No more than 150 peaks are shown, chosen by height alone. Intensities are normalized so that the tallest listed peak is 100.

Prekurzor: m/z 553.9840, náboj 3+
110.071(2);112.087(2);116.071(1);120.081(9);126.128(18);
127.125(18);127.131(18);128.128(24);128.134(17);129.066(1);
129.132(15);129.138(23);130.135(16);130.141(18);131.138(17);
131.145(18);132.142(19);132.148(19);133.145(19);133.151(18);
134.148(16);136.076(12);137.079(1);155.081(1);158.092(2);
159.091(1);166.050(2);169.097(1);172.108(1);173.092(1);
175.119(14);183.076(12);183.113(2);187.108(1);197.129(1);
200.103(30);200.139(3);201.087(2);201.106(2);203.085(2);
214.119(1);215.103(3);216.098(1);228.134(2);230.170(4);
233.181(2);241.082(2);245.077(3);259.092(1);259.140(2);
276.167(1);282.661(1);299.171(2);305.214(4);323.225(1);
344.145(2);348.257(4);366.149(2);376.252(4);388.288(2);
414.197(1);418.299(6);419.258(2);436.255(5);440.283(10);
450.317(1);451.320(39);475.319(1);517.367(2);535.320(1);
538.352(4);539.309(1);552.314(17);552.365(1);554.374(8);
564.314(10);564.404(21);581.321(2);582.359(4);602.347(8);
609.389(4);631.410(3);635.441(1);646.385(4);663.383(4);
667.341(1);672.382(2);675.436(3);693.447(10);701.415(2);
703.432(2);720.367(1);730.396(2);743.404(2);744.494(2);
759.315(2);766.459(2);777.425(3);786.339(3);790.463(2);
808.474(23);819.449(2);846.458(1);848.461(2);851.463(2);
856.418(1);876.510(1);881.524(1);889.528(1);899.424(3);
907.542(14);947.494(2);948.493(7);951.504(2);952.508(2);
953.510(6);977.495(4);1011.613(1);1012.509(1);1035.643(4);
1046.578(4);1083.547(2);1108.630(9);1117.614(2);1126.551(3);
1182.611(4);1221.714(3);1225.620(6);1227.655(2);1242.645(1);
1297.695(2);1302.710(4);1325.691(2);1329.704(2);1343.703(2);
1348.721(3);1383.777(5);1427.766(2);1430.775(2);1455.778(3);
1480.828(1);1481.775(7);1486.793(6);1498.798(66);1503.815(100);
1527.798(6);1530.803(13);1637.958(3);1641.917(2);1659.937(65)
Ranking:
  (+304.21)-IVNLLNDLYTR, carrying a sodium ion in place of a proton (+21.982 Da) at an undetermined site (prob. 0.40)
Neutral mass: 1658.930 Da
Explained peaks: y1 (175.12); y2 (276.17); y4 (552.31); y10 (1242.65); b1 (418.30); b2 (517.37); b3 (631.41); b4 (744.49); b7 (1108.63); b8 (1221.71); y1-NH3 (158.09); y2-NH3 (259.14); y6-NH3 (786.34); y7-NH3 (899.42); y8-NH3 (1012.51); y9-NH3 (1126.55); y10-NH3 (1225.62); precursor (1659.94); R-NH3 immonium (112.09); Y immonium (136.08); intact tag (305.21); reporter (126.13); reporter (127.13); reporter (127.13); reporter (128.13); reporter (128.13); reporter (129.13); reporter (129.14); reporter (130.14); reporter (130.14); reporter (131.14); reporter (131.15); reporter (132.14); reporter (132.15); reporter (133.15); reporter (133.15); reporter (134.15); Y immonium 13C (137.08)

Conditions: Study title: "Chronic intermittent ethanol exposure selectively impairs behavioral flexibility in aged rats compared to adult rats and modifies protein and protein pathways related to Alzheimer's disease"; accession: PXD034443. Taxon: Rattus norvegicus. Sample conditions: material: hippocampus; time: young adult (8 weeks old at start); tmt mix: ethanol gavage and water gavage rats; fraction: 22. Proteolysis: trypsin. The data come from Q Exactive HF.